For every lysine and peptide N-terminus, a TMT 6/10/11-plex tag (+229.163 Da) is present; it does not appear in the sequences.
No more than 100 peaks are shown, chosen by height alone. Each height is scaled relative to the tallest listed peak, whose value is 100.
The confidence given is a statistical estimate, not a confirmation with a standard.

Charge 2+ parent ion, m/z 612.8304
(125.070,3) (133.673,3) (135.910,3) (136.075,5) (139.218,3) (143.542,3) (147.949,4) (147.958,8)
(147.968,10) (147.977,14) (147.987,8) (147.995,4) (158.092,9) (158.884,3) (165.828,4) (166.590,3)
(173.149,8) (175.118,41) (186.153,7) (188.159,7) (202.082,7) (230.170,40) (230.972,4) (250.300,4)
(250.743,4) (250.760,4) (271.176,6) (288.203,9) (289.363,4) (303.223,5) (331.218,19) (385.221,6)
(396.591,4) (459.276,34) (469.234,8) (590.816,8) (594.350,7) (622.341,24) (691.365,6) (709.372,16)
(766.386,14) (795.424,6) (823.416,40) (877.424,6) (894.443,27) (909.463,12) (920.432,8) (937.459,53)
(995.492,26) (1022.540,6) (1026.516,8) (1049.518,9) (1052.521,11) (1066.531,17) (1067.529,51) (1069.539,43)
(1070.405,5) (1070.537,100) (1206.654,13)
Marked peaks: y1 +R (175.118), y2 +I (288.203), y6 (766.386), y7 +Q (894.443), b1 +T (331.218), b2 +Q (459.276), b3 +Y (622.341), b4 +S (709.372), b5 +N (823.416), b6 +N (937.459), y1-NH3 (158.092), y2-NH3 (271.176), y3-NH3 (385.221), y7-NH3 (877.424), b4-H2O (691.365), b6-NH3 (920.432), a1 (303.223), a3 (594.350), a5 (795.424), a6 (909.463), int SN (202.082), imm(Y) (136.075), tag ion (230.170)
Call: TQYSNNIR
Confidence: 99%
Mods: only the fixed ones; Chemical formula: C49[13C]4H86N15[15N]O17; Explained intensity: 49%; Bonds covered: 7 of 7; Termini: one end was not made by the enzyme; Stretches of unproven order: none

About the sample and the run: The sample originates from Canis lupus familiaris. Sample conditions: strain: MDCK-II. The digestion used trypsin. MS/MS acquired on Orbitrap Fusion Lumos.